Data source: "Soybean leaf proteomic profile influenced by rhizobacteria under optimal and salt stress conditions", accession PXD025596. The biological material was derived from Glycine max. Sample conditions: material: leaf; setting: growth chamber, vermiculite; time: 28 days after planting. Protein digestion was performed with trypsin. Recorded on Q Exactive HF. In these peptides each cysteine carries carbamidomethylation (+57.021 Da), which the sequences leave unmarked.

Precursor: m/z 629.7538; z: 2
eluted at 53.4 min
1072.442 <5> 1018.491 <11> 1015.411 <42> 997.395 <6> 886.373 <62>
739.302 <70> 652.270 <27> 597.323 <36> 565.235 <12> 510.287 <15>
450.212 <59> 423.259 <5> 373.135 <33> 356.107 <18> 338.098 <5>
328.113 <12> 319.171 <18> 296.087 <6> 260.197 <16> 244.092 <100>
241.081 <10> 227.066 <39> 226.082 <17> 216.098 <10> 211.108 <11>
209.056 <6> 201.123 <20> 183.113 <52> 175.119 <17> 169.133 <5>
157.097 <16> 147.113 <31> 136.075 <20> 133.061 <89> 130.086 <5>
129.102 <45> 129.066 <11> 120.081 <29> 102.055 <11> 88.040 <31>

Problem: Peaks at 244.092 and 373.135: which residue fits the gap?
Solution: A gap of 129.043 fits glutamate (E), residue mass 129.043.

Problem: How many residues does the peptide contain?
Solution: Length: 11 residues.

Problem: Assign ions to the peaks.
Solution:
175.119  y_1 +R
319.171  y_3 +GS
450.212  y_4 +M
565.235  y_5 +D
652.270  y_6 +S
739.302  y_7 +S
886.373  y_8 +F
1015.411  y_9 +E
244.092  b_2 +DQ
373.135  b_3 +E
997.395  y_9-H2O
226.082  b_2-H2O
227.066  b_2-NH3
356.107  b_3-NH3
88.040  a_1
216.098  a_2
102.055  immonium E
120.081  immonium F

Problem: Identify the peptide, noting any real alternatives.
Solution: {"DQEFSSDMGSR": "99%"}

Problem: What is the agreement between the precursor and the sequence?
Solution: -0.1 ppm, based on a calculated m/z of 629.7539.

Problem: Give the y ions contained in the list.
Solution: y1, y3, y4, y5, y6, y7, y8 and y9.

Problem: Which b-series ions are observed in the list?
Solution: b2 and b3.